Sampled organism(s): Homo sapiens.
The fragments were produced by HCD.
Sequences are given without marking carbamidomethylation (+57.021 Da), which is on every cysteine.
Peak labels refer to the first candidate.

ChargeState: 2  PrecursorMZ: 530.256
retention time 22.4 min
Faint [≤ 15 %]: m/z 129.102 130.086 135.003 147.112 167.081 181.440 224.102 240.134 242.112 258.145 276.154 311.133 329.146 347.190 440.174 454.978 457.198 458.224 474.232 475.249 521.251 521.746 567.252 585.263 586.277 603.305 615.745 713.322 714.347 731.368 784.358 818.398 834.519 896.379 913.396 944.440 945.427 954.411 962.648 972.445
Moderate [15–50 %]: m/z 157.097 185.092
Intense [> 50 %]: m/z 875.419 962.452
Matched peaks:
- 147.112: y1 +K
- 276.154: y2 +E
- 347.190: y3 +A
- 475.249: y4 +Q
- 603.305: y5 +Q
- 731.368: y6 +Q
- 818.398: y7 +S
- 875.419: y8 +G
- 962.452: y9 +S
- 185.092: b2 +PS
- 242.112: b3 +G
- 329.146: b4 +S
- 457.198: b5 +Q
- 585.263: b6 +Q
- 713.322: b7 +Q
- 784.358: b8 +A
- 913.396: b9 +E
- 129.102: y1-18
- 130.086: y1-17
- 258.145: y2-18
- 458.224: y4-17
- 586.277: y5-17
- 714.347: y6-17
- 944.440: y9-18
- 945.427: y9-17
- 167.081: b2-18
- 224.102: b3-18
- 311.133: b4-18
- 440.174: b5-17
- 567.252: b6-18
- 896.379: b9-17
- 157.097: a2
- 521.251: precursor-18^2+
- 521.746: precursor-17^2+
Putative peptide: PSGSQQQAEK (99%)
Chemical formula: C42H70N14O18; Monoisotopic mass: 1058.4993 Da; Explained intensity: 93%; Cleavages seen: 9 of 9